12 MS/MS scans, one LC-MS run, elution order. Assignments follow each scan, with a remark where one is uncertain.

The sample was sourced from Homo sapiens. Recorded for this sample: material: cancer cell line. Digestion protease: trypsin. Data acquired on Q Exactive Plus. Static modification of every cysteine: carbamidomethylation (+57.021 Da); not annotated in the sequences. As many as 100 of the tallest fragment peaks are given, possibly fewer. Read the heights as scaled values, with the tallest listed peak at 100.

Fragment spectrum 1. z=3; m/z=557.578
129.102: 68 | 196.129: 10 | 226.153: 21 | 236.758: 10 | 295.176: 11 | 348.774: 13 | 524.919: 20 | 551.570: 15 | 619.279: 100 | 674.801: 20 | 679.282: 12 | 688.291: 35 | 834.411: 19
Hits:
* KPS(ph)GSGDQSKPNCTK 70%
* KPSGS(ph)GDQSKPNCTK 20%
* something else 10%
Species: Homo sapiens
Measured neutral mass: 1669.712 Da
Fragment matches under the best match: 129.10 [y1-H2O+], 226.15 [b2+], 295.18 [b3-H3PO4+], 524.92 [precursor-H3PO4+++], 551.57 [precursor-H2O+++], 619.28 [y5+], 834.41 [y7+]

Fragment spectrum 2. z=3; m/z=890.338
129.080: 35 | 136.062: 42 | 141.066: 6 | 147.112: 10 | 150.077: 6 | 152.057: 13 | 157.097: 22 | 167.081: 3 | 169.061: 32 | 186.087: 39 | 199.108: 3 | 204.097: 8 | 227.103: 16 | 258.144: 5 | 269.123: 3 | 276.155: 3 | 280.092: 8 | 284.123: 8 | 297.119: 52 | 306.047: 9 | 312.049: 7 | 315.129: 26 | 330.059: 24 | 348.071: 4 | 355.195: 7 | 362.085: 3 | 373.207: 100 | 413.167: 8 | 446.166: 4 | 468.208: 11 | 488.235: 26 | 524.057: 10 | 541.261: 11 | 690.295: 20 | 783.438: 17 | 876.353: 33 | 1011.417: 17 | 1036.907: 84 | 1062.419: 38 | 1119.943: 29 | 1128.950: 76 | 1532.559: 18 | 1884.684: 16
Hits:
* EGQPSPADEKGNDS(ph)DGEGESDDPEK 90%
Chemical formula: C101H154N29O54P
Species: Homo sapiens
Measured neutral mass: 2667.992 Da
Fragment matches: 147.11 [y1+], 169.06 [b2-H2O+], 186.09 [int. GQ], 199.11 [int. PE-CO], 227.10 [int. PE], 258.14 [y2-H2O+], 276.16 [y2+], 284.12 [int. PAD], 297.12 [b3-H2O+], 315.13 [b3+], 355.20 [y3-H2O+], 373.21 [y3+], 413.17 [int. PADE], 468.21 [int. PSPAD], 488.24 [y4+], 541.26 [int. PADEK], 690.30 [y6+], 876.35 [y8+], 1036.91 [y20-H3PO4++], 1062.42 [y10+], 1128.95 [y22-H3PO4++], 1532.56 [y15-H3PO4+]

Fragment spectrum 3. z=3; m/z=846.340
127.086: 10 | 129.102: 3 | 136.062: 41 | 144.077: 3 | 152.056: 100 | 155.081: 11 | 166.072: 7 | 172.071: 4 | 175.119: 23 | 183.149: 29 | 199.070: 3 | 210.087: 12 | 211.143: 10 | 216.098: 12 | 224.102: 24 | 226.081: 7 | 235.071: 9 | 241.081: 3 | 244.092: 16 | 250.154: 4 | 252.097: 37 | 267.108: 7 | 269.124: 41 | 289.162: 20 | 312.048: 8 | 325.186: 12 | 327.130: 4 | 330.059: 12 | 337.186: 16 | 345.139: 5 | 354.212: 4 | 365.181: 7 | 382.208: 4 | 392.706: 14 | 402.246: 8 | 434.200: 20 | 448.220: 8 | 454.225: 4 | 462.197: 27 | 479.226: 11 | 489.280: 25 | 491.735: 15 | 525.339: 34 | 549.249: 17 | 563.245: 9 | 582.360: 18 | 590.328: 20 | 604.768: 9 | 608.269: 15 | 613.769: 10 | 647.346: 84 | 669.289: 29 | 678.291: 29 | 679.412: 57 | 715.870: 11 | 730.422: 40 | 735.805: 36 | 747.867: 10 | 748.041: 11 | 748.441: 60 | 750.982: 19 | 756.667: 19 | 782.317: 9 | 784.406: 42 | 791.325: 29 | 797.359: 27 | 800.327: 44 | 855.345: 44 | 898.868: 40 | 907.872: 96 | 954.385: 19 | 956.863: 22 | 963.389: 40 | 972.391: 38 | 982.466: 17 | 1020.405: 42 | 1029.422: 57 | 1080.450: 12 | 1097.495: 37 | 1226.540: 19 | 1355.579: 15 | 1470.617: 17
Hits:
* NGPLNESQEDEEDS(ph)EHGTSLNR 99%
Chemical formula: C96H150N31O48P
Species: Homo sapiens
Measured neutral mass: 2535.998 Da
Fragment matches: 127.09 [int. GP-CO], 144.08 [a2+], 155.08 [int. GP], 172.07 [b2+], 175.12 [y1+], 183.15 [int. PL-CO], 211.14 [int. PL], 216.10 [int. SQ], 226.08 [int. NE-H2O], 244.09 [int. NE], 252.10 [b3-NH3+], 267.11 [int. EH], 269.12 [b3+], 289.16 [y2+], 325.19 [int. PLN], 327.13 [int. ESQ-H2O], 345.14 [int. ESQ], 354.21 [a4+], 365.18 [b4-NH3+], 382.21 [b4+], 392.71 [y7++], 402.25 [y3+], 448.22 [y8-H2O++], 479.23 [b5-NH3+], 489.28 [y4+], 491.74 [y9-H3PO4++], 549.25 [y10-H3PO4++], 590.33 [y5+], 608.27 [b6-NH3+], 613.77 [y11-H3PO4++], 647.35 [y6+], 678.29 [y12-H3PO4++], 735.81 [y13-H3PO4++], 784.41 [y7+], 800.33 [y14-H3PO4++], 907.87 [y16-H3PO4++], 956.86 [y16++], 972.39 [y17-H3PO4++], 982.47 [y9-H3PO4+], 1029.42 [y18-H3PO4++], 1080.45 [y9+], 1097.50 [y10-H3PO4+], 1226.54 [y11-H3PO4+], 1355.58 [y12-H3PO4+], 1470.62 [y13-H3PO4+]

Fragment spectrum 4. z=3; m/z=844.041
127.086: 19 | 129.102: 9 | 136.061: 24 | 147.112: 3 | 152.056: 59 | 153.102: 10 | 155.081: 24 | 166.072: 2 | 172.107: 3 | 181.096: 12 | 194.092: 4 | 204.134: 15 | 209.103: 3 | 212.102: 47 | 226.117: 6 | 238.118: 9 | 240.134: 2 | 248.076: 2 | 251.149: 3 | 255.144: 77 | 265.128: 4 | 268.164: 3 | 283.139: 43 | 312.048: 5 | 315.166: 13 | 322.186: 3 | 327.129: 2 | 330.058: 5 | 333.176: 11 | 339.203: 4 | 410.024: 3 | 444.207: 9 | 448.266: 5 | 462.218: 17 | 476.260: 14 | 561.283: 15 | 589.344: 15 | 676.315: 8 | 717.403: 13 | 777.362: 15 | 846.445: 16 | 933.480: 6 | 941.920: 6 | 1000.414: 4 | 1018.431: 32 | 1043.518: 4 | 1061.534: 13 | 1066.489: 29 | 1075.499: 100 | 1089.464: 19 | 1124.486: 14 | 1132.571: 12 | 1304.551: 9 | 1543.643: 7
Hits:
* GPGAPGLAHLQESQAGS(ph)DTDVEEGK 98%
Chemical formula: C101H161N30O44P
Species: Homo sapiens
Measured neutral mass: 2529.101 Da
Fragment matches: 127.09 [a2+], 129.10 [y1-H2O+], 147.11 [y1+], 155.08 [b2+], 194.09 [b3-H2O+], 204.13 [y2+], 209.10 [int. AH], 212.10 [b3+], 226.12 [int. PGA], 251.15 [int. HL], 255.14 [a4+], 265.13 [b4-H2O+], 268.16 [int. PGL], 283.14 [b4+], 315.17 [y3-H2O+], 322.19 [int. LAH], 333.18 [y3+], 339.20 [int. APGL], 444.21 [y4-H2O+], 462.22 [y4+], 476.26 [int. PGLAH], 561.28 [y5+], 589.34 [int. PGLAHL], 676.32 [y6+], 777.36 [y7+], 941.92 [y18-H3PO4++], 1018.43 [y10-H3PO4+], 1075.50 [y21-H3PO4++], 1089.46 [y11-H3PO4+], 1124.49 [y21++], 1304.55 [y13-H3PO4+]

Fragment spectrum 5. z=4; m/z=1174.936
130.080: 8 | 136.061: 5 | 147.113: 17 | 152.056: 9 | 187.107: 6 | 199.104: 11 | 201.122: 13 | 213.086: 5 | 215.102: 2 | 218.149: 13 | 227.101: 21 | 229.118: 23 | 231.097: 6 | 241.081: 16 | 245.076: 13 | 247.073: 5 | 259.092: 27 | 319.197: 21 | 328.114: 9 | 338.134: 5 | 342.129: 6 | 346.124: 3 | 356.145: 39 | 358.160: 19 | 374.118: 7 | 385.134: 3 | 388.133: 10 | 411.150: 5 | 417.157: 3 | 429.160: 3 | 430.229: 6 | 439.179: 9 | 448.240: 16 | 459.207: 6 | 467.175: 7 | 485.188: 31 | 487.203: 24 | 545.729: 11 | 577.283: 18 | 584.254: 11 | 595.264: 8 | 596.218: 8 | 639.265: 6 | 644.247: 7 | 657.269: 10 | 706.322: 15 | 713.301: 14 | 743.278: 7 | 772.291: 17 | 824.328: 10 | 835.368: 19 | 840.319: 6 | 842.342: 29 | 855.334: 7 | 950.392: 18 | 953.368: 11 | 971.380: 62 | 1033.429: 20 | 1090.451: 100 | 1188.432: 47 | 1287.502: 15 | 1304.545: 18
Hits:
* VEEEPEEEPEETAEDTTEDTEQDEDEEMDVGT(ph)DEEEETAK 90%
Chemical formula: C182H275N42O99PS
Species: Homo sapiens
Measured neutral mass: 4695.715 Da
Fragment matches: 147.11 [y1+], 187.11 [int. DV-CO], 201.12 [a2+], 213.09 [int. ET-H2O], 215.10 [int. DV], 218.15 [y2+], 227.10 [int. EP], 229.12 [b2+], 231.10 [int. ET], 241.08 [int. EE-H2O], 245.08 [int. ED], 247.07 [int. MD], 259.09 [int. EE], 319.20 [y3+], 328.11 [int. EDT-H2O], 338.13 [int. EEP-H2O], 346.12 [int. EDT], 356.15 [int. EEP], 358.16 [b3+], 374.12 [int. EDE], 388.13 [int. EEE], 430.23 [y4-H2O+], 448.24 [y4+], 459.21 [a4+], 485.19 [int. EEEP], 487.20 [b4+], 545.73 [y10-H3PO4++], 577.28 [y5+], 584.25 [b5+], 595.26 [y11-H3PO4++], 644.25 [y11++], 657.27 [int. PEETAE], 706.32 [y6+], 713.30 [b6+], 824.33 [b7-H2O+], 835.37 [y7+], 842.34 [b7+], 950.39 [y8+], 953.37 [b8-H2O+], 971.38 [b8+], 1033.43 [y9-H3PO4+], 1090.45 [y10-H3PO4+], 1188.43 [y10+], 1287.50 [y11+], 1304.55 [y12-H3PO4+]

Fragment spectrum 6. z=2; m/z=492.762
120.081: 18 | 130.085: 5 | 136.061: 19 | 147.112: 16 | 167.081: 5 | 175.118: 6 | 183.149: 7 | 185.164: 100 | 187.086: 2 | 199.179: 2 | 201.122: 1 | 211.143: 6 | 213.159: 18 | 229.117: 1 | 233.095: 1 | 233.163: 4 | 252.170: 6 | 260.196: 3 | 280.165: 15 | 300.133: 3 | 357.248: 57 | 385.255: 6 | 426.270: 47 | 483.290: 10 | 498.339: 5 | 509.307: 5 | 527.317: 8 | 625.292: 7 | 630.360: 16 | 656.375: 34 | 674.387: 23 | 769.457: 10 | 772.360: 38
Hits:
* VIFTS(ph)PIK 95%
Chemical formula: C44H74N9O14P
Species: Homo sapiens
Measured neutral mass: 983.509 Da
Fragment matches: 120.08 [immonium F], 130.09 [y1-NH3+], 147.11 [y1+], 183.15 [int. PI-CO], 185.16 [a2+], 211.14 [int. PI], 213.16 [b2+], 260.20 [y2+], 357.25 [y3+], 426.27 [y4-H3PO4+], 527.32 [y5-H3PO4+], 625.29 [y5+], 674.39 [y6-H3PO4+], 772.36 [y6+]

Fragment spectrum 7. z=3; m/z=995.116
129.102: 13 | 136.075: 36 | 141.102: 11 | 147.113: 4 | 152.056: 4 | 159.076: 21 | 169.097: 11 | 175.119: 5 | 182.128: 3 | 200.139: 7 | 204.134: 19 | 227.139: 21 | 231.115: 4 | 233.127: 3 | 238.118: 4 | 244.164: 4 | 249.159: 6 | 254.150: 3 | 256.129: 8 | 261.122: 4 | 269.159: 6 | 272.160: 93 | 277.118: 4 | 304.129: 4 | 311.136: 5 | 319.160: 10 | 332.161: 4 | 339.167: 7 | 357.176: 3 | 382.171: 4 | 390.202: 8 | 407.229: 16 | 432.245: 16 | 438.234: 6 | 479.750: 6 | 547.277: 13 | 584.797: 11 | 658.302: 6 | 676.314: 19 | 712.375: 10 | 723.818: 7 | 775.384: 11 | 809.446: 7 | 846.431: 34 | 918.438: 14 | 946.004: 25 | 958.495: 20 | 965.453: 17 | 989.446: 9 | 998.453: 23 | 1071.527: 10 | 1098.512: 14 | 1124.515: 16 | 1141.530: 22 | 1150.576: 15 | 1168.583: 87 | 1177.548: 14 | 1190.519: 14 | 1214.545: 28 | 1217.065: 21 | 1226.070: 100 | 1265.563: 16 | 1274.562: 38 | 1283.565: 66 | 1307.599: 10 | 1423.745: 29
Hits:
* TGLYPASTVCPTREDS(ph)PPQAVEDLDGK 90%
* TGLYPASTVCPT(ph)REDSPPQAVEDLDGK 10%
Chemical formula: C123H196N33O49PS
Species: Homo sapiens
Measured neutral mass: 2982.326 Da
Fragment matches under the best match: 129.10 [y1-H2O+], 136.08 [immonium Y], 141.10 [int. PA-CO], 147.11 [y1+], 159.08 [b2+], 169.10 [int. PA], 204.13 [y2+], 233.13 [int. YP-CO], 238.12 [int. PAS-H2O], 244.16 [a3+], 254.15 [b3-H2O+], 256.13 [int. PAS], 261.12 [int. YP], 272.16 [b3+], 319.16 [y3+], 332.16 [int. YPA], 357.18 [int. PAST], 432.25 [y4+], 547.28 [y5+], 584.80 [y11++], 658.30 [y6-H2O+], 676.31 [y6+], 775.38 [y7+], 918.44 [y17-H3PO4++], 989.45 [precursor-NH3+++], 998.45 [y18-H3PO4++], 1071.53 [y10+], 1098.51 [y20-H3PO4++], 1150.58 [y11-H2O+], 1168.58 [y11+], 1177.55 [y22-H3PO4++], 1226.07 [y23-H3PO4++], 1307.60 [y24-H3PO4++]

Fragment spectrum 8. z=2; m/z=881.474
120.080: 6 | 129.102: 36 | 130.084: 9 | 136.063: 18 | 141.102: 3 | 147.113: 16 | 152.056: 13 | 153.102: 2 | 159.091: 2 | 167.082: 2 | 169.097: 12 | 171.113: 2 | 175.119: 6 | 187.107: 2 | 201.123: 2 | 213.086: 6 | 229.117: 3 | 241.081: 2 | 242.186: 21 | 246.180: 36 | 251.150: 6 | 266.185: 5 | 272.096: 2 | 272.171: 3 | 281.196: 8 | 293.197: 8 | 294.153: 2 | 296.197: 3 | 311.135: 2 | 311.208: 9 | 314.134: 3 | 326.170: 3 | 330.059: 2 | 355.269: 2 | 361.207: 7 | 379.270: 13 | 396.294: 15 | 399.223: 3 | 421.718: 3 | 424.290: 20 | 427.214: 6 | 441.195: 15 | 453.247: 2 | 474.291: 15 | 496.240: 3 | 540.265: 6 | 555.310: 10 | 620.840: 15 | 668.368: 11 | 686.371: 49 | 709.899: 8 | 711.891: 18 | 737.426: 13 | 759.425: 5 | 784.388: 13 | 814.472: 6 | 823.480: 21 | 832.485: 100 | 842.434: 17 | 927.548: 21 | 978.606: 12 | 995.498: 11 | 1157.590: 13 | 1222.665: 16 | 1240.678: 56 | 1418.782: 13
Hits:
* KLS(ph)LPTDLKPDLDVK 99%
Chemical formula: C76H133N18O27P
Species: Homo sapiens
Measured neutral mass: 1760.933 Da
Fragment matches: 129.10 [y1-H2O+], 130.08 [y1-NH3+], 147.11 [y1+], 201.12 [int. DL-CO], 213.09 [int. PD], 229.12 [int. DL], 242.19 [b2+], 246.18 [y2+], 311.21 [b3-H3PO4+], 314.13 [int. PTD], 326.17 [int. PDL], 361.21 [y3+], 399.22 [y7-NH3++], 424.29 [b4-H3PO4+], 427.21 [int. LPTD], 441.20 [int. PDLD], 474.29 [y4+], 540.27 [int. PDLDV], 555.31 [int. PTDLK], 620.84 [y11++], 686.37 [y6+], 709.90 [b13-H3PO4++], 711.89 [y13-H3PO4++], 759.43 [b14-H3PO4++], 814.47 [y7+], 832.49 [precursor-H3PO4++], 927.55 [y8+], 1222.67 [y11-H2O+], 1240.68 [y11+], 1418.78 [b13-H3PO4+]

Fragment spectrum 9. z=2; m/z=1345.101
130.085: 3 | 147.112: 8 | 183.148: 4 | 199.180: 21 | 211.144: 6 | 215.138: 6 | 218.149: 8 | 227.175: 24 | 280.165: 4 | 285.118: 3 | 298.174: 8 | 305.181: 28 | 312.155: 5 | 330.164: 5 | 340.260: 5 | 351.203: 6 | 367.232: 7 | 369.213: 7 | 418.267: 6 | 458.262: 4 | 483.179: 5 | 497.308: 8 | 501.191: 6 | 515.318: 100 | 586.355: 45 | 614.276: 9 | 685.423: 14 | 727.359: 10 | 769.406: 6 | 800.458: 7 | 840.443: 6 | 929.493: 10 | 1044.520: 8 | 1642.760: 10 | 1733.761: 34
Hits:
* LILTDSGSAPTFCS(ph)DDEDVAPLSAK 50%
* LILTDSGSAPT(ph)FCSDDEDVAPLSAK 25%
* LILTDSGS(ph)APTFCSDDEDVAPLSAK 15%
Species: Homo sapiens
Measured neutral mass: 2688.187 Da
Fragment matches under the best match: 130.09 [y1-NH3+], 147.11 [y1+], 183.15 [int. PL-CO], 199.18 [a2+], 211.14 [int. PL], 215.14 [int. LT], 218.15 [y2+], 227.18 [b2+], 280.17 [int. PLS-H2O], 298.17 [int. PLS], 305.18 [y3+], 312.16 [int. LTD-H2O], 330.16 [int. LTD], 340.26 [b3+], 369.21 [int. APLS], 418.27 [y4+], 497.31 [y5-H2O+], 515.32 [y5+], 586.36 [y6+], 685.42 [y7+], 769.41 [b8-H2O+], 800.46 [y8+], 840.44 [b9-H2O+], 929.49 [y9+], 1044.52 [y10+], 1733.76 [y16-H3PO4+]

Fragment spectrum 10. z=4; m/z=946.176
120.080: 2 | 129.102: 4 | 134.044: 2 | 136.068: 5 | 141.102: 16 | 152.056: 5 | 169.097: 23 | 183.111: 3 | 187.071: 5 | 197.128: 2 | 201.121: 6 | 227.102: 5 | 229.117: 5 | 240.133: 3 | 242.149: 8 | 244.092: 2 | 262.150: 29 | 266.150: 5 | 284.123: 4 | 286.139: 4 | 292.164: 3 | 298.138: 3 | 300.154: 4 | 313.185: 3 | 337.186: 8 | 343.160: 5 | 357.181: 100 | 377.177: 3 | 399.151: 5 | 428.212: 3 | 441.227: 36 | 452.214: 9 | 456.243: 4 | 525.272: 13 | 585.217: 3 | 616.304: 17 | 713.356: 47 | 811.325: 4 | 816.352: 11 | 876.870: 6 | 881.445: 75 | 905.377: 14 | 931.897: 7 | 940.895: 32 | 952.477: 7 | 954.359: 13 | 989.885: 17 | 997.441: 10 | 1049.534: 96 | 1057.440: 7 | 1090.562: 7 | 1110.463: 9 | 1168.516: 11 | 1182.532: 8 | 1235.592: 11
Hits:
* APEGDDFLSLHAES(ph)DGEGALQVDLGEPAPAPPAADSR 75%
* APEGDDFLS(ph)LHAESDGEGALQVDLGEPAPAPPAADSR 20%
Species: Homo sapiens
Measured neutral mass: 3780.675 Da
Fragment matches under the best match: 120.08 [immonium F], 141.10 [a2+], 169.10 [b2+], 183.11 [int. LS-H2O], 187.07 [int. EG], 201.12 [int. LS], 227.10 [int. PE], 229.12 [int. DL], 240.13 [int. APA], 242.15 [int. LQ], 244.09 [int. GEG], 262.15 [y2+], 266.15 [int. PAP], 284.12 [int. PEG], 286.14 [int. DLG], 298.14 [b3+], 300.15 [int. LGE], 313.19 [int. ALQ], 337.19 [int. PAPA], 343.16 [int. QVD], 357.18 [y7++], 377.18 [y3+], 399.15 [int. PEGD], 441.23 [y9++], 452.21 [int. PPAAD], 456.24 [int. LQVD], 525.27 [y11++], 585.22 [b6+], 616.30 [y6+], 713.36 [y7+], 876.87 [b17-H3PO4++], 881.45 [y9+], 905.38 [b18-H3PO4++], 940.90 [b19-H3PO4++], 952.48 [y10+], 954.36 [b18++], 989.89 [b19++], 997.44 [b20-H3PO4++], 1049.53 [y11+], 1110.46 [b21++], 1168.52 [b23-H3PO4++], 1182.53 [b11+], 1235.59 [y13+]

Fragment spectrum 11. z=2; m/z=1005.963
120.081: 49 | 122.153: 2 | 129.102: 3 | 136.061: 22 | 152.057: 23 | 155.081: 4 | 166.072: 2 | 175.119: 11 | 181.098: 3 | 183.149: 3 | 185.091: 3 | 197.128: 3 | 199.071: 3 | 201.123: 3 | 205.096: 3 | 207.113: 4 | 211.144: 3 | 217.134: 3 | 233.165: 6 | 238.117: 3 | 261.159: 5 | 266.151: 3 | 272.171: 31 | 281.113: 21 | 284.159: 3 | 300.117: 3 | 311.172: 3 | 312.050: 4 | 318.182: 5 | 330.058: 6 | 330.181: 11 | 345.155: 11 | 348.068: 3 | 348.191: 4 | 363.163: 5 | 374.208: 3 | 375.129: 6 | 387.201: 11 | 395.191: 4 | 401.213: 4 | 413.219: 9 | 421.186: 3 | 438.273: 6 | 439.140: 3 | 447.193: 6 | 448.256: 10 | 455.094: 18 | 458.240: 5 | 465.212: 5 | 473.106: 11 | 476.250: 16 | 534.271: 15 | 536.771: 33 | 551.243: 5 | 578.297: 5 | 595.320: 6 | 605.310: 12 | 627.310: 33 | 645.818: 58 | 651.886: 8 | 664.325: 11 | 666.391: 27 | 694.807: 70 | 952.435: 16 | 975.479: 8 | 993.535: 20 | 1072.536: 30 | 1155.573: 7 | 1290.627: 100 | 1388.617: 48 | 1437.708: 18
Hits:
* GASFLFPPAESLS(ph)PEEPR 70%
* GASFLFPPAES(ph)LSPEEPR 20%
Species: Homo sapiens
Measured neutral mass: 2009.911 Da
Fragment matches under the best match: 120.08 [immonium F], 175.12 [y1+], 201.12 [int. SL], 233.17 [int. FL-CO], 261.16 [int. FL], 266.15 [int. PPA], 272.17 [y2+], 330.18 [int. SFL-H2O], 345.16 [b4-H2O+], 348.19 [int. SFL], 363.16 [b4+], 395.19 [int. PPAE], 401.21 [y3+], 413.22 [int. FPPA], 448.26 [a5+], 458.24 [b5-H2O+], 476.25 [b5+], 605.31 [b6-H2O+], 627.31 [y5+], 645.82 [y12-H3PO4++], 694.81 [y12++], 1290.63 [y12-H3PO4+], 1388.62 [y12+], 1437.71 [y13-H3PO4+]

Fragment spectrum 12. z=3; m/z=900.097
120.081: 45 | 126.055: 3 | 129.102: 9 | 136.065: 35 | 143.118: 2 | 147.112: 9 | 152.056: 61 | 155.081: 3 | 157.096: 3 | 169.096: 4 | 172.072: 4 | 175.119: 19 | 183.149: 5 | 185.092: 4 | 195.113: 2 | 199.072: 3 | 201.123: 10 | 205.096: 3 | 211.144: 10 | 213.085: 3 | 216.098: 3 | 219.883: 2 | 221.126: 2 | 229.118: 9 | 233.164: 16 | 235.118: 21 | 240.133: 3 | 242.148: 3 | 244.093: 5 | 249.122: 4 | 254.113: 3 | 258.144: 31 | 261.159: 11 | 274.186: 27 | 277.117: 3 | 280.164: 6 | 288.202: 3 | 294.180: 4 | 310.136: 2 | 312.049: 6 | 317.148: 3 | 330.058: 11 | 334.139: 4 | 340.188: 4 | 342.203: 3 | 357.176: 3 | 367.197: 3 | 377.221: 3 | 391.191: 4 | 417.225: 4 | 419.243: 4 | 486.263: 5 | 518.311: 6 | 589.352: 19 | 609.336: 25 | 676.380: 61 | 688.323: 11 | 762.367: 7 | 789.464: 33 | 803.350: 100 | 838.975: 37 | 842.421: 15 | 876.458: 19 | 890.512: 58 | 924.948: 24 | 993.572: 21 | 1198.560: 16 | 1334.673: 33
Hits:
* SGLFTNTEPHSIT(ph)EDVTISAVMLR 65%
* SGLFTNTEPHS(ph)ITEDVTISAVMLR 25%
Species: Homo sapiens
Measured neutral mass: 2697.269 Da
Fragment matches under the best match: 120.08 [immonium F], 175.12 [y1+], 240.13 [b3-H2O+], 258.14 [b3+], 288.20 [y2+], 419.24 [y3+], 518.31 [y4+], 589.35 [y5+], 676.38 [y6+], 789.46 [y7+], 890.51 [y8+], 924.95 [y16++]